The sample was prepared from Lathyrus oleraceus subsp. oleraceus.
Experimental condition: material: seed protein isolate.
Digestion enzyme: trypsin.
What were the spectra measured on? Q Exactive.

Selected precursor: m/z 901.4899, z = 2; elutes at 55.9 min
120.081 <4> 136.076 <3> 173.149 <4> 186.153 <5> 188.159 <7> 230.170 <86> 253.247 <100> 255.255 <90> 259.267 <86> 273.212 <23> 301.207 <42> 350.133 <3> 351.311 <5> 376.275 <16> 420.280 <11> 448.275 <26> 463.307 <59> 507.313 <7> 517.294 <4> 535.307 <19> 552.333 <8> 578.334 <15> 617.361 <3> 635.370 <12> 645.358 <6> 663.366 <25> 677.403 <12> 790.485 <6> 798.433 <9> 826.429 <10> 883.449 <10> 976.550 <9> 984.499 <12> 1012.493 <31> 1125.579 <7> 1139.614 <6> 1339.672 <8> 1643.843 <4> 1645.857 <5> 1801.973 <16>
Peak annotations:
376.275,y1 +K(tmt)
463.307,y2 +S
578.334,y3 +D
677.403,y4 +V
790.485,y5 +I
976.550,y7 +GE
1139.614,y8 +Y
301.207,b1 +(tmt)-A
448.275,b2 +F
535.307,b3 +S
663.366,b4 +Q
826.429,b5 +Y
883.449,b6 +G
1012.493,b7 +E
1125.579,b8 +I
1339.672,b10 +VD
517.294,b3-H2O
645.358,b4-H2O
273.212,a1
420.280,a2
507.313,a3
635.370,a4
798.433,a5
984.499,a7
1801.973,prec
350.133,internal YGE
120.081,imm. F
136.076,imm. Y
230.170,tag ion
Proposed peptide: (tmt)-AFSQYGEIVDSK(tmt)
Confidence in the match: 0.99
Molecular formula: C76[13C]8H130N16[15N]2O25
From protein: RRM domain-containing protein (KIW84_074274, A0A9D5A092)
Location: 27-38
Neutral mass: 1800.965 Da